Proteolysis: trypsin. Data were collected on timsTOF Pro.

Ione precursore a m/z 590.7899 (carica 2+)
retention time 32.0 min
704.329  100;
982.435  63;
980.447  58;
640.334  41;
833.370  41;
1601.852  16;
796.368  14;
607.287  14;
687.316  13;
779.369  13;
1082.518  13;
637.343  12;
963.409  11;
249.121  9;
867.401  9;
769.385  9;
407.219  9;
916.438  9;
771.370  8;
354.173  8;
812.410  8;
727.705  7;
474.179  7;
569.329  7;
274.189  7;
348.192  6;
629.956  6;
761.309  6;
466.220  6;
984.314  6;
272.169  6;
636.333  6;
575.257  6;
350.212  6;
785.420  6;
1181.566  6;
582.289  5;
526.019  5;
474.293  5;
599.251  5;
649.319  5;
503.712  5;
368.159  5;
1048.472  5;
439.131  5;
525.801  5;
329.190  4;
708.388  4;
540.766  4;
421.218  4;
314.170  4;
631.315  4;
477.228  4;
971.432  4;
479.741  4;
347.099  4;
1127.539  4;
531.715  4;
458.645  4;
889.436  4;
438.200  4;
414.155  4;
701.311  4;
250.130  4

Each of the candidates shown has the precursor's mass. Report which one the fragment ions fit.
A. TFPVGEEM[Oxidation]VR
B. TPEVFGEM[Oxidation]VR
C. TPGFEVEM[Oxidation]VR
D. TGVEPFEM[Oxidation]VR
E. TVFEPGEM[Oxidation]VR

E, namely TVFEPGEM[Oxidation]VR. Totals of matched b and y ions: 4 for A, 4 for B, 3 for C, 3 for D and 9 for E.

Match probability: 0.99
Peaks accounted for: 274.189 y2; 348.192 b3; 421.218 y3; 477.228 b4; 607.287 y5; 631.315 b6; 687.316 y6-NH3; 704.329 y6; 769.385 y7-CH4SO; 833.370 y7; 963.409 y8-NH3; 980.447 y8